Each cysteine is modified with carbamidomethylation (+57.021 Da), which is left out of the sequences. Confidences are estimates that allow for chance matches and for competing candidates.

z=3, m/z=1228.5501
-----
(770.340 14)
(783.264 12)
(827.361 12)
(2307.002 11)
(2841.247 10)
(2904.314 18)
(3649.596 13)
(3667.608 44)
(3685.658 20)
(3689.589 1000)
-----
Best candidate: not identified

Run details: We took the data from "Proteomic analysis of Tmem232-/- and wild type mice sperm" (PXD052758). The material is from Mus musculus. Recorded for this sample: material: sperm from caudal epididymis; time: 8 weeks old; multiplexed genotypes: Tmem232 knockout and wild type. The proteins had been digested by trypsin. Mass spectrometer: timsTOF Pro. Fragment peaks have been charge-reduced to 1+ wherever their charge could be determined.